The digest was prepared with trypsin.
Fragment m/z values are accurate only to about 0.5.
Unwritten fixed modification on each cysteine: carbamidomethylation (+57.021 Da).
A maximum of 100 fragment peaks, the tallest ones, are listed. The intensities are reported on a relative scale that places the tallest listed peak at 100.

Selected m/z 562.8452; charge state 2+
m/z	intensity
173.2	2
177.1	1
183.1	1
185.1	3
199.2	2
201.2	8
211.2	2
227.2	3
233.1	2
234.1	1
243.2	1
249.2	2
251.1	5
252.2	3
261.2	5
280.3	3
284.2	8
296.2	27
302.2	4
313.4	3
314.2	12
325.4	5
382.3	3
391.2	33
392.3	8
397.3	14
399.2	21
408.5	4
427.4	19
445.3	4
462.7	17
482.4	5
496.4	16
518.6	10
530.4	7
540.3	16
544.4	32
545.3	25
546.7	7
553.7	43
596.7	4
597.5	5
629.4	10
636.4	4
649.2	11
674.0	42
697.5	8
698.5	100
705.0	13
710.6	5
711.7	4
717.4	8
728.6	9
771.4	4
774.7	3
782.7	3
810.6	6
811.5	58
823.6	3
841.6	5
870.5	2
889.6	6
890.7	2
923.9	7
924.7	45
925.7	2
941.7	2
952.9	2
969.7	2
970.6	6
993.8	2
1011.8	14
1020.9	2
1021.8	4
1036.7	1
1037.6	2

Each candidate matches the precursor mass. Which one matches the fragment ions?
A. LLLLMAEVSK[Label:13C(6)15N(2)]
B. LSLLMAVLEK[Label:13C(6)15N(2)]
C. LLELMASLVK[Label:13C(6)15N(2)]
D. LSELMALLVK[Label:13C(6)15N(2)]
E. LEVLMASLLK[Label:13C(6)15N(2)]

Result: B, LSLLMAVLEK[Label:13C(6)15N(2)].

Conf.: confident, 99%
Fragment annotation: 284.2 y2, 397.3 y3, 496.4 y4, 698.5 y6, 811.5 y7, 924.7 y8, 1011.8 y9, 201.2 b2, 314.2 b3, 427.4 b4, 629.4 b6, 728.6 b7, 841.6 b8, 970.6 b9, 296.2 b3-H2O, 710.6 b7-H2O, 823.6 b8-H2O, 173.2 a2, 530.4 a5, 553.7 prec-H2O(2+), 925.7 y8 M+1